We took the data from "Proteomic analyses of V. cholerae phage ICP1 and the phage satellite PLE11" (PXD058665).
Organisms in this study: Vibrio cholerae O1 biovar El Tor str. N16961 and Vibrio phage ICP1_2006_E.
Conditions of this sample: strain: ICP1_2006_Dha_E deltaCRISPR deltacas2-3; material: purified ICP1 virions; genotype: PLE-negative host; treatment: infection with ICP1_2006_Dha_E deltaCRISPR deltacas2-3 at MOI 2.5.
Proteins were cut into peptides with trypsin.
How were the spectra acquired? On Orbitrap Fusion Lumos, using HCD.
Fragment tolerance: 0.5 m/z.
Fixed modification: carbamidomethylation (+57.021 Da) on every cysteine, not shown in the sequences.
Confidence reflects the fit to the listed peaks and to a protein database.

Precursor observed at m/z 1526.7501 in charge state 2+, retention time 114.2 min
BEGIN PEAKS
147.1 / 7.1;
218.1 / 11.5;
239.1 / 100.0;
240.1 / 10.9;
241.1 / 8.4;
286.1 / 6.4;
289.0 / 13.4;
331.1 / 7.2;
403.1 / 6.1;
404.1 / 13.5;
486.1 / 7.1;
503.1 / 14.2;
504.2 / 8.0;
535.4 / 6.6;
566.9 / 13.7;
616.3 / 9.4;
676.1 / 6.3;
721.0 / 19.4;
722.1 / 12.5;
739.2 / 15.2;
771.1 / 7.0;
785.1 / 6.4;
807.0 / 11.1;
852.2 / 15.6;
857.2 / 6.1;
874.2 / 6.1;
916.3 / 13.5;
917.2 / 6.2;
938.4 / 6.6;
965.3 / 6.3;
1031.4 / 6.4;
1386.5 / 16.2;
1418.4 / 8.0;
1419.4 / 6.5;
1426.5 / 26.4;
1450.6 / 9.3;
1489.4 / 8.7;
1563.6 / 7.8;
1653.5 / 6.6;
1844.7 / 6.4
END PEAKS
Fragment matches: 147.1: y1 +K; 218.1: y2 +A; 331.1: y3 +L; 503.1: y5 +TA; 616.3: y6 +I; 916.3: y9 +GNE; 1031.4: y10 +D; 1418.4: y13 +E[Methyl]DE; 1489.4: y14 +A; 404.1: b3 +DCQ; 566.9: b4 +Y; 739.2: b6 +TA; 852.2: b7 +L; 965.3: b8 +L; 1450.6: b12; 1563.6: b13 +L; 486.1: y5-NH3; 721.0: b6-H2O; 917.2: y9 isotope; 1419.4: y13 isotope
Proposed sequence: DCQYTALLEDKILAE[Methyl]DEDGNEITALAK
Certainty: 0.35
Also possible: DCQYTALLEDKILAEDE[Methyl]DGNEITALAK (0.35); DCQYTALLEDKILAED[Methyl]EDGNEITALAK (0.15); something unlisted (0.15)
Protein match: Putative major head protein (ORF122, F1D1E5) | Observed mass: 3051.486 Da